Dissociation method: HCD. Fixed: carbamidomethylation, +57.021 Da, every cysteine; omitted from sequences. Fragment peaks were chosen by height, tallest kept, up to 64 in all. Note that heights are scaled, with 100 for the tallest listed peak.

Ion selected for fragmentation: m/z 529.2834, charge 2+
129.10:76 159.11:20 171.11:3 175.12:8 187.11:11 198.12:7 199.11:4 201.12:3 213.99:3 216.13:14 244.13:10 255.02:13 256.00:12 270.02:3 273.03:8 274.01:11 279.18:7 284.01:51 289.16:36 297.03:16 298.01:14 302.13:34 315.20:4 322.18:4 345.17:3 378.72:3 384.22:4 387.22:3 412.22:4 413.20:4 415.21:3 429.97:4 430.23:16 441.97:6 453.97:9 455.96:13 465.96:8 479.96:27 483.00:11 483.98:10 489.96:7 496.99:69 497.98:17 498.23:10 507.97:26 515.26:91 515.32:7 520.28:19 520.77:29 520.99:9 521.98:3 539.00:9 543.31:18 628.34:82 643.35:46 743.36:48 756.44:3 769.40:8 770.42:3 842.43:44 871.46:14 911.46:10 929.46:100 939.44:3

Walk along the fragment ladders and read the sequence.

The precursor ion at m/z 529.2834 carries charge 2+, so its neutral mass is 1056.552 Da.

y series, C-terminal residue first, counted from water plus a proton (19.018):
y1 175.12: +156.10 = R
y2 289.16: +114.04 = N
y4 515.26: +226.10 = a gap (could be E + P, in either order)
y5 628.34: +113.08 = L/I
y6 743.36: +115.02 = D
y7 842.43: +99.07 = V
y8 929.46: +87.03 = S
From the final y ion to the whole peptide (MH+): 128.10 = K

Series: b; read from: N-terminus; start: a proton (1.007):
b2 216.13: +215.12 = a gap (could be K + S, in either order)
b3 315.20: +99.07 = V
b4 430.23: +115.03 = D
b5 543.31: +113.08 = L/I
b7 769.40: +226.09 = a gap (could be E + P, in either order)
The gap from the last b ion to the whole peptide (MH+, less water) is 270.15, which corresponds to a gap (could be N + R, in either order)

What the steps support is KSVDL<gap 226.09>NR; they leave the rest open. Read L as L or I.

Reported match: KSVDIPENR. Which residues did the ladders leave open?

Gap 226.09 -> PE (226.095)
Total: 1056.556 Da calculated, 1056.552 Da from the precursor.

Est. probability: 99%
Explained peaks: 159.11: SV-CO internal, 175.12: y1, 187.11: SV internal, 198.12: b2-H2O, 199.11: b2-NH3, 216.13: b2, 289.16: y2, 302.13: SVD internal, 315.20: b3, 412.22: b4-H2O, 413.20: b4-NH3, 430.23: b4, 498.23: y4-NH3, 515.26: y4, 515.32: a5, 520.28: prec-H2O^2+, 520.77: prec-NH3^2+, 543.31: b5, 628.34: y5, 743.36: y6, 769.40: b7, 842.43: y7, 911.46: y8-H2O, 929.46: y8